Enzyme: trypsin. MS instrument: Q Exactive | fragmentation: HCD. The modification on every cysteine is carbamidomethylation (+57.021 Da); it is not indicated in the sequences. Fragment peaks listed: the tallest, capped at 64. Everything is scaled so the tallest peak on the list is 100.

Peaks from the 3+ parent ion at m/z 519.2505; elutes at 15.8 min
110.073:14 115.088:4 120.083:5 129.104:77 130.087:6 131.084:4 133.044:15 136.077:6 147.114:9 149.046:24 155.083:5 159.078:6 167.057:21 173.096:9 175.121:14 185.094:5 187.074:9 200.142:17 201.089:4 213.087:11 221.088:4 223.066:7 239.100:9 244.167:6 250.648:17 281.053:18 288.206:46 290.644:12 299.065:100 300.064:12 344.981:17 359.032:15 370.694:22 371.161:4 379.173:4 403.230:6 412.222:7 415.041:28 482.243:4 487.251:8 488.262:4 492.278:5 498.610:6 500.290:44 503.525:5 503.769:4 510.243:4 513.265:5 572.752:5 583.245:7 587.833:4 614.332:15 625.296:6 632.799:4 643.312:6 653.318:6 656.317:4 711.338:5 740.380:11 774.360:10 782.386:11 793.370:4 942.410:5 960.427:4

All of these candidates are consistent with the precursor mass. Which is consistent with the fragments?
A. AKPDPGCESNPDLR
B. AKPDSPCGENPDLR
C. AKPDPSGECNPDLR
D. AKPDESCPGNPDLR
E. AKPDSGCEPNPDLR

AKPDPSGECNPDLR, listed as C.

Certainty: 99%
Identified fragments: 175.121 [y1 +R] | 288.206 [y2 +L] | 403.230 [y3 +D] | 500.290 [y4 +P] | 250.648 [y4(2+)] | 614.332 [y5 +N] | 774.360 [y6 +C] | 960.427 [y8 +GE] | 572.752 [y10(2+) +PS] | 200.142 [b2 +AK] | 412.222 [b4 +PD] | 653.318 [b7 +PSG] | 782.386 [b8 +E] | 942.410 [b9 +C] | 379.173 [y6-NH3(2+)] | 371.161 [int. PSGE] | 583.245 [int. PDPSGE] | 133.044 [immonium C(cam)]